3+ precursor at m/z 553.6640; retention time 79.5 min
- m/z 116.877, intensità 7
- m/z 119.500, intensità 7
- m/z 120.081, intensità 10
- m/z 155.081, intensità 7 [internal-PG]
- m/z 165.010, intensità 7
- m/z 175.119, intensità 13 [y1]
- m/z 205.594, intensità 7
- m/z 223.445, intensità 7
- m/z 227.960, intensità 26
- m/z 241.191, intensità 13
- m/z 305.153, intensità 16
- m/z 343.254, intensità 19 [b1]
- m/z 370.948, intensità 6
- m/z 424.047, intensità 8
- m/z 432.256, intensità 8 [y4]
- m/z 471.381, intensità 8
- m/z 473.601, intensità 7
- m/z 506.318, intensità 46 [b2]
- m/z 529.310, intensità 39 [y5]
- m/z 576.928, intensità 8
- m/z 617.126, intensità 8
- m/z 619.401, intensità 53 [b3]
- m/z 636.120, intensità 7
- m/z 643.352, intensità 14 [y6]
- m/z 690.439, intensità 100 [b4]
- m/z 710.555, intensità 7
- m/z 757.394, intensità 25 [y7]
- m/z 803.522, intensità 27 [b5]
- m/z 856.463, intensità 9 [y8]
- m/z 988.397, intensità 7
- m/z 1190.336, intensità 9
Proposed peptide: [TMT6plex]-IYLAIVNNPGISR
Assignment confidence: 0.99
Alternative assignments: -
PTMs: a TMT 6/10/11-plex tag on the N-terminus
Theoretical neutral mass: 1657.9718 Da
Matched intensity: 67%
Protein match: Tiggrin (Tig, Q9VMD9)
Protein's organism: Drosophila melanogaster

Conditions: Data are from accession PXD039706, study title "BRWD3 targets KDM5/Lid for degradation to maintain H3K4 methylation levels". Species sampled: Drosophila melanogaster. Experimental condition: material: embryos; time: 18-24 h after egg laying; extract: anti-HA immunoprecipitation; mixed conditions: BRWD3-HA IP and Oregon-R control IP, 3 replicates each. The proteins were cleaved with trypsin. The instrument in this experiment was Orbitrap Fusion; ions were fragmented by HCD.